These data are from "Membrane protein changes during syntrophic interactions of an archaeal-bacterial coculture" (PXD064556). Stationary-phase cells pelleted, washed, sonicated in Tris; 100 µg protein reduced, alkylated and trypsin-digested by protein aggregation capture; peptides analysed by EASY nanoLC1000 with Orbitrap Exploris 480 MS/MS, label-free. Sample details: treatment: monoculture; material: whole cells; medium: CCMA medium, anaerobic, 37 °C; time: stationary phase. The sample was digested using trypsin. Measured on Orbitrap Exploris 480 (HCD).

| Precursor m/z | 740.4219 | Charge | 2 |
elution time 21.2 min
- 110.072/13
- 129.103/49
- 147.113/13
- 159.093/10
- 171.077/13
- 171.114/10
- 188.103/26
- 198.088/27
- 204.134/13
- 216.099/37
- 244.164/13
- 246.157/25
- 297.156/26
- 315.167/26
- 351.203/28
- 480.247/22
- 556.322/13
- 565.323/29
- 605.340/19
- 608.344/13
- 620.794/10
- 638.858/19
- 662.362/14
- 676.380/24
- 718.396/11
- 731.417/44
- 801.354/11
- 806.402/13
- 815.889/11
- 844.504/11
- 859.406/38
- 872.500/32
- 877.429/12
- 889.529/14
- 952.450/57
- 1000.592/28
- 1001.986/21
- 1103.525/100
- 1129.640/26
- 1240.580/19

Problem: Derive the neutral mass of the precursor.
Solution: Multiplying (m/z − 1.00728) by 2 gives a neutral mass of 1478.829 Da.

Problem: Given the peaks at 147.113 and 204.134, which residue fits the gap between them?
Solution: Observed 57.021, residue mass 57.021, matched to glycine (G).

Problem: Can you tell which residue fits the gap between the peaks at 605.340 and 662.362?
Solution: Gap: 57.022 | Match: glycine (G) | Residue mass: 57.021

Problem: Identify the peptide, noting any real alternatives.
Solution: RVYSVGPLKEFGK (very strong, 99%)

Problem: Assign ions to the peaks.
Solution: 147.11 -> y1 | 204.13 -> y2 | 351.20 -> y3 | 480.25 -> y4 | 608.34 -> y5 | 605.34 -> b5 | 662.36 -> b6 | 872.50 -> b8 | 1000.59 -> b9 | 1129.64 -> b10 | 565.32 -> b10(2+) | 638.86 -> b11(2+) | 129.10 -> y1-H2O | 556.32 -> b10-H2O(2+) | 844.50 -> a8 | 731.42 -> prec-H2O(2+)
Another precursor seems to contribute: NTVWSVQYHPEAGPGPHDAR (3+), giving 216.10 -> b2 | 246.16 -> y2 | 315.17 -> b3 | 877.43 -> y9 | 1103.53 -> y11 | 1240.58 -> y12